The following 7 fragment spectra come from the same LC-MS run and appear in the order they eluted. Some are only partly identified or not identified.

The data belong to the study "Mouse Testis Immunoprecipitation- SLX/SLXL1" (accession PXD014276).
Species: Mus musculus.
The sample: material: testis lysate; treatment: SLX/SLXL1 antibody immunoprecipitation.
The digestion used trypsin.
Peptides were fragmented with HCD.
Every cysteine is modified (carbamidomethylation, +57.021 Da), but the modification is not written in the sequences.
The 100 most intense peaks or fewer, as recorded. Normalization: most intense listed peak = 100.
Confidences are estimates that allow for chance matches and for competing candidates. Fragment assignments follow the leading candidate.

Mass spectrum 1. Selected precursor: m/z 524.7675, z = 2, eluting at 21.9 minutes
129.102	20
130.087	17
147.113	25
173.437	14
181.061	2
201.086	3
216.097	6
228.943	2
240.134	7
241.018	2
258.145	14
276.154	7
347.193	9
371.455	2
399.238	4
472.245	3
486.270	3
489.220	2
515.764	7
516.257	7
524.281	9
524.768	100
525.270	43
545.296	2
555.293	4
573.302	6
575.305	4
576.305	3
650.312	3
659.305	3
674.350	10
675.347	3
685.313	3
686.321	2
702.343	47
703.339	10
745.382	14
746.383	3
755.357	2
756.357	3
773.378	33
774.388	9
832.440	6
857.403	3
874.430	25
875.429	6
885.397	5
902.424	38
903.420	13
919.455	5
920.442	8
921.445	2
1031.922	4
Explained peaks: 147.113 [y(1) +K] | 276.154 [y(2) +E] | 347.193 [y(3) +A] | 399.238 [b(3) +RLE] | 486.270 [b(4) +S] | 573.302 [b(5) +S] | 702.343 [b(6) +E] | 773.378 [b(7) +A] | 902.424 [b(8) +E] | 129.102 [y(1)-H2O] | 130.087 [y(1)-NH3] | 258.145 [y(2)-H2O] | 874.430 [y(8)-H2O] | 555.293 [b(5)-H2O] | 685.313 [b(6)-NH3] | 755.357 [b(7)-H2O] | 756.357 [b(7)-NH3] | 885.397 [b(8)-NH3] | 674.350 [a(6)] | 745.382 [a(7)] | 515.764 [precursor-H2O++] | 516.257 [precursor-NH3++] | 524.768 [precursor++] | 201.086 [EA internal] | 525.270 [precursor++ iso1] | 686.321 [b(6)-NH3 iso1] | 746.383 [a(7) iso1] | 774.388 [b(7) iso1] | 875.429 [y(8)-H2O iso1] | 903.420 [b(8) iso1]
Match: RLESSEAEK (99%)
PTMs: none | Theoretical neutral mass: 1047.5197 Da | Explained intensity: 82%

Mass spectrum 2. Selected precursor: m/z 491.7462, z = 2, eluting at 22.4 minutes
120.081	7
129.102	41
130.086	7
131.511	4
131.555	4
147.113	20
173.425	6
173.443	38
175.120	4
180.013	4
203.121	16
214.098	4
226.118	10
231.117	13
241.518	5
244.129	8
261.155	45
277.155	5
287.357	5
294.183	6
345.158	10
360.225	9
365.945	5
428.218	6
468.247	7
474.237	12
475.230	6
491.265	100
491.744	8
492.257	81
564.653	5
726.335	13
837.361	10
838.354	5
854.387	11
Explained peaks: 147.113 [y(1) +K] | 294.183 [y(2) +F] | 468.247 [y(4) +SS] | 726.335 [y(6) +EE] | 854.387 [y(7) +Q] | 345.158 [b(6)++] | 129.102 [y(1)-H2O] | 130.086 [y(1)-NH3] | 277.155 [y(2)-NH3] | 837.361 [y(7)-NH3] | 491.744 [precursor++] | 120.081 [immonium F]
Match: KQEESSFK (99%)
PTMs: none | Theoretical neutral mass: 981.4767 Da | Explained intensity: 27%

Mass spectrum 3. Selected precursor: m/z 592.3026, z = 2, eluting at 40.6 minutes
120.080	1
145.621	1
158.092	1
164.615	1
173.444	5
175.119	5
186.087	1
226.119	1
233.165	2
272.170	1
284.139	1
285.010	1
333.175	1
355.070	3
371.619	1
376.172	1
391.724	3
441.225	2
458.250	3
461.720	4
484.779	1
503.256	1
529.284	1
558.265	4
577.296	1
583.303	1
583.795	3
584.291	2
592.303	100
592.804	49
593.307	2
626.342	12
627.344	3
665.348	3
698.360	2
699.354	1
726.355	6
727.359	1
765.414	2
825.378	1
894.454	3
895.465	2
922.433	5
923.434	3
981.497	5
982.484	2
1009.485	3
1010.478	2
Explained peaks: 175.119 [y(1) +R] | 458.250 [y(3) +PW] | 529.284 [y(4) +A] | 626.342 [y(5) +P] | 391.724 [y(6)++ +R] | 558.265 [b(5)] | 726.355 [b(7) +PA] | 1009.485 [b(9) +PW] | 158.092 [y(1)-NH3] | 441.225 [y(3)-NH3] | 765.414 [y(6)-NH3] | 894.454 [y(7)-NH3] | 698.360 [a(7)] | 583.303 [precursor-H2O++] | 583.795 [precursor-NH3++] | 592.303 [precursor++] | 186.087 [GQ internal] | 284.139 [PW internal] | 592.804 [precursor++ iso1] | 593.307 [precursor++ iso2] | 627.344 [y(5) iso1] | 727.359 [b(7) iso1] | 895.465 [y(7)-NH3 iso1]
Match: SGQERPAPWR (99%)
PTMs: none | Theoretical neutral mass: 1182.5894 Da | Explained intensity: 81%

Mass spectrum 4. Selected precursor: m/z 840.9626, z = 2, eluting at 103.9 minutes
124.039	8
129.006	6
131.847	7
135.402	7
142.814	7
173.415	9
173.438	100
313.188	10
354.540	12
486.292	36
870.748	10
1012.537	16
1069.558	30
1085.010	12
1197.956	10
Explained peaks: 486.292 [y(4)] | 1012.537 [y(10)] | 1069.558 [y(11) +G] | 313.188 [IAQ internal]
Match: SVIAQIGPGGTVDPELK (60%)

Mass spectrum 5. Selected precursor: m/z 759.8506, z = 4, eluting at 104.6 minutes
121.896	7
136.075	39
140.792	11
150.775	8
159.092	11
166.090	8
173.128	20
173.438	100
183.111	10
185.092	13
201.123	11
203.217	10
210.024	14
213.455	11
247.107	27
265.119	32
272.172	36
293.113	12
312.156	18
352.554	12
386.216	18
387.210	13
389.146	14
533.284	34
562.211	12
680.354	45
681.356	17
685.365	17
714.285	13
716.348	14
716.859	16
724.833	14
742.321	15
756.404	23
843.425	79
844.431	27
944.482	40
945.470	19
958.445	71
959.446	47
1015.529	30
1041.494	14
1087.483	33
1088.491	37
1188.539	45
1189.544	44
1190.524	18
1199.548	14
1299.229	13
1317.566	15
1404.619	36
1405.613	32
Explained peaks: 685.365 [y(6)] | 756.404 [y(7) +A] | 843.425 [y(8) +S] | 944.482 [y(9) +T] | 1015.529 [y(10) +A] | 716.348 [y(14)++] | 293.113 [b(2) +EY] | 389.146 [b(3)-H2O] | 1088.491 [b(20)-H2O++] | 265.119 [a(2)] | 136.075 [immonium Y] | 159.092 [immonium W] | 844.431 [y(8) iso1]
Match: EYNPSAFDSHWLGTPSTMATSASSHLNK (90%)
PTMs: none | Theoretical neutral mass: 3035.3719 Da | Explained intensity: 29%
Probably co-isolated: ISETEDYFFNPR [z=2] - 201.123 [b(2)] | 272.172 [y(2)] | 386.216 [y(3)] | 533.284 [y(4)] | 680.354 [y(5)] | 958.445 [y(7)] | 1087.483 [y(8)] | 1188.539 [y(9)] | 1404.619 [y(11)]

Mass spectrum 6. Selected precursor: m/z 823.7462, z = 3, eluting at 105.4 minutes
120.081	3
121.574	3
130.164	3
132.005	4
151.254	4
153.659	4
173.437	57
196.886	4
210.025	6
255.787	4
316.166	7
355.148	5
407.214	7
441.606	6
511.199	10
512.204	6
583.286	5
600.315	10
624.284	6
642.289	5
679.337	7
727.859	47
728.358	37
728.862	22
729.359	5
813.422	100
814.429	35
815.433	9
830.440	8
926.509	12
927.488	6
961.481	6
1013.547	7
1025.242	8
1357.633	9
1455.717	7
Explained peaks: 813.422 [y(7)] | 407.214 [y(7)++] | 926.509 [y(8) +L] | 1013.547 [y(9) +S] | 679.337 [y(12)++ +PCS] | 727.859 [y(13)++ +P] | 600.315 [b(6)] | 583.286 [b(6)-NH3] | 316.166 [PAF internal] | 642.289 [PPCSSL internal] | 120.081 [immonium F] | 728.358 [y(13)++ iso1] | 728.862 [y(13)++ iso2] | 729.359 [y(13)++ iso3] | 814.429 [y(7) iso1] | 815.433 [y(7) iso2]
Match: GQPAFVSLSQPPCSSLPSTQQPR (90%)
PTMs: only the fixed ones | Theoretical neutral mass: 2468.2118 Da | Explained intensity: 66%

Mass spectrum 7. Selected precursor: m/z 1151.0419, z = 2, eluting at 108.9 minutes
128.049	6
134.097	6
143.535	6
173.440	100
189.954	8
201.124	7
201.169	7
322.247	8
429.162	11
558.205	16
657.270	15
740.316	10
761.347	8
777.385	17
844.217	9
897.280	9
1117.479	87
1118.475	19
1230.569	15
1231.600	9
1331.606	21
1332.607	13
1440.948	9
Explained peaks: 1117.479 [y(10)] | 1230.569 [y(11) +L] | 1331.606 [y(12) +T] | 201.124 [b(2) +SL] | 429.162 [PSDE internal] | 558.205 [PSDEE internal] | 657.270 [PSDEEV internal] | 1118.475 [y(10) iso1] | 1332.607 [y(12) iso1]
Match: SLIPSDEEVTLPEDEESGQAR (60%)